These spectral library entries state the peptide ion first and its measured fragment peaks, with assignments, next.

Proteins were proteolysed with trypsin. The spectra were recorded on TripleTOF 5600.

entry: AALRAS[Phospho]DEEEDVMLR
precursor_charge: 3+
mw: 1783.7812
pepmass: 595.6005
masses: [633.340, 518.308, 419.245, 762.379, 667.353, 175.122, 288.202, 796.399, 412.272, 891.415, 894.373, 925.435, 102.054, 271.176, 115.085, 525.271, 1023.410, 463.215, 744.372, 241.088, 765.334, 231.121, 253.159, 187.115, 552.316, 245.075, 585.769, 563.284, 158.094, 259.091, 821.843, 897.411, 569.338, 104.048, 143.083, 1169.526, 873.407, 346.147, 512.212, 245.141]
heights: [1.00, 0.81, 0.78, 0.77, 0.50, 0.37, 0.35, 0.32, 0.26, 0.25, 0.24, 0.22, 0.20, 0.19, 0.14, 0.14, 0.14, 0.14, 0.13, 0.13, 0.12, 0.12, 0.12, 0.12, 0.11, 0.10, 0.10, 0.10, 0.10, 0.10, 0.10, 0.09, 0.09, 0.09, 0.08, 0.08, 0.08, 0.08, 0.08, 0.08]
assignment: ["y5", "y4", "y3", "y6", "b7-H3PO4", "y1", "y2", "b8-H3PO4", "b4", "y7", "b8", "b9-H3PO4", "Imm-E", "y2-NH3", "a2", null, "b9", "b9-H3PO4++", "y6-H2O", null, "b7", null, null, null, "b6-H3PO4", "internal-DE", null, null, "y1-NH3", "internal-EE", null, null, null, null, "b2", "b11-H3PO4", "y7-H2O", "internal-DVM", "b9++", null]
Estimated probability: 99%

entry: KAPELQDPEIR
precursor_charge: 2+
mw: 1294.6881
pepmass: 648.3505
masses: [1296.697, 514.298, 184.132, 288.202, 1097.563, 870.473, 1097.559, 227.102, 567.360, 783.416, 129.103, 340.179, 782.396, 758.401, 585.365, 1168.599, 629.332, 1096.557, 584.275, 757.390, 1000.515, 548.798, 199.104, 1098.622, 583.270, 497.272, 394.168, 1009.505, 175.116, 999.502, 230.138, 284.199, 469.242, 468.236, 130.100, 485.277, 741.347, 182.128, 169.104, 298.132]
heights: [1.00, 0.40, 0.25, 0.22, 0.20, 0.19, 0.15, 0.15, 0.11, 0.10, 0.10, 0.08, 0.08, 0.07, 0.07, 0.07, 0.07, 0.06, 0.06, 0.06, 0.06, 0.05, 0.05, 0.04, 0.04, 0.04, 0.04, 0.04, 0.03, 0.03, 0.03, 0.03, 0.03, 0.03, 0.03, 0.03, 0.03, 0.02, 0.02, 0.02]
assignment: [null, "y4", null, "y2", null, "y7", null, null, null, null, null, null, "b7", null, null, null, "y5", "y9", null, "y6", null, null, null, null, "internal-PELQD", "y4-NH3", null, null, "y1", "y8", null, null, null, null, null, null, null, "b2-H2O", null, null]
Estimated probability: 99%

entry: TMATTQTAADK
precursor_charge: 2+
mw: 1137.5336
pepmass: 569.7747
masses: [906.448, 157.097, 205.101, 233.099, 835.421, 1138.528, 1040.494, 734.369, 404.219, 505.257, 888.457, 333.176, 313.153, 1120.529, 101.072, 262.141, 147.109, 503.244, 304.134, 230.112, 726.310, 244.164, 113.069, 173.096, 213.093, 616.276, 521.260, 512.248, 185.094, 104.052, 295.155, 283.139, 284.126, 463.254, 492.286, 552.253, 633.342, 589.255, 634.320, 718.384]
heights: [1.00, 0.81, 0.68, 0.42, 0.36, 0.31, 0.30, 0.29, 0.26, 0.22, 0.17, 0.17, 0.13, 0.13, 0.13, 0.13, 0.11, 0.10, 0.09, 0.08, 0.08, 0.08, 0.08, 0.08, 0.08, 0.08, 0.07, 0.07, 0.07, 0.07, 0.07, 0.05, 0.05, 0.05, 0.05, 0.05, 0.05, 0.04, 0.04, 0.04]
assignment: ["y9", null, "a2", "b2", "y8", null, null, "y7", "y4", "y5", "y9-H2O", "y3", null, null, "Imm-Q", "y2", null, null, "b3", null, null, null, null, null, null, "b6-H2O", null, null, null, "Imm-M", null, null, null, null, null, null, null, null, null, null]
Estimated probability: 99%

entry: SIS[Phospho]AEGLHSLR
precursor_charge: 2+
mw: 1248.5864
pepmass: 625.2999
masses: [1249.594, 682.391, 576.811, 576.321, 512.302, 173.130, 883.484, 375.234, 476.759, 270.147, 811.427, 476.270, 313.188, 952.494, 1133.609, 270.111, 513.294, 284.193, 688.391, 882.466, 951.494, 812.453, 288.211, 979.513, 1050.494, 201.126, 290.158, 471.300, 141.074, 338.189, 341.187, 687.383, 476.229, 175.120, 110.072, 640.328, 647.364, 864.473, 900.545, 975.384]
heights: [1.00, 0.47, 0.47, 0.36, 0.26, 0.24, 0.21, 0.19, 0.19, 0.18, 0.16, 0.12, 0.12, 0.12, 0.11, 0.11, 0.11, 0.10, 0.09, 0.09, 0.09, 0.08, 0.08, 0.08, 0.08, 0.07, 0.07, 0.07, 0.07, 0.07, 0.07, 0.07, 0.06, 0.06, 0.05, 0.05, 0.05, 0.05, 0.05, 0.05]
assignment: [null, "y6", null, "parent-H3PO4++", "y4", "a2", null, "y3", null, "b3-H3PO4", "y7", null, "y5++", null, null, null, null, null, null, "y8", "y9-H3PO4", null, null, null, null, "b2", null, null, null, null, "b4-H3PO4", null, null, "y1", "Imm-H", "b7-H3PO4", null, "y8-H2O", null, null]
Estimated probability: 90%
Close rivals: S[Phospho]ISAEGLHSLR: 10%